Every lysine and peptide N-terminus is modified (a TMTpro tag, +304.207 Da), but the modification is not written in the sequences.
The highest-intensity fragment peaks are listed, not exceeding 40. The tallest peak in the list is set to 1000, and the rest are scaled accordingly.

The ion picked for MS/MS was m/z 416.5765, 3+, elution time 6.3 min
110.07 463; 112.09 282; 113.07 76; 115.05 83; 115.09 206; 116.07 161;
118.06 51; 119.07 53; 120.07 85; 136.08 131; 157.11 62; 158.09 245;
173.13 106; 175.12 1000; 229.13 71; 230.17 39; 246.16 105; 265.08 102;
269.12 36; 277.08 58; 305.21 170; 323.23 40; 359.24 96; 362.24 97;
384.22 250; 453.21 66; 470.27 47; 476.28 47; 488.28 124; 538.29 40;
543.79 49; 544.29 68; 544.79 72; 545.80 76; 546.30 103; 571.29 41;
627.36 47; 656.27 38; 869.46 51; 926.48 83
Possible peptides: {"GNQRELAR": "99%"}
Modifications: only the fixed ones; Theoretical neutral mass: 1246.7067 Da; Precursor error: +0.8 ppm; Bonds covered: 6 of 7; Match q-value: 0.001; Precursor neutral mass: 1246.708 Da; Stretches of unproven order: Q3-R4
Annotated peaks: y1 at 175.12, y2 at 246.16, y3 at 359.24, y4 at 488.28, b1 at 362.24, b2 at 476.28, y1-H2O at 157.11, y1-NH3 at 158.09, y2-NH3 at 229.13, y4-H2O at 470.27, y5-NH3 at 627.36, y7-NH3 at 869.46, imm R-NH3 at 112.09, whole tag at 305.21

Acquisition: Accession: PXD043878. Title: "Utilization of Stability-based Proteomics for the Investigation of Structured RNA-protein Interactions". In terms of species, the sample is from Homo sapiens. Recorded for this sample: strain: LNCaP; material: nuclear lysate. Proteins were digested with trypsin. Spectra were acquired by HCD fragmentation; the instrument was Orbitrap Exploris 480.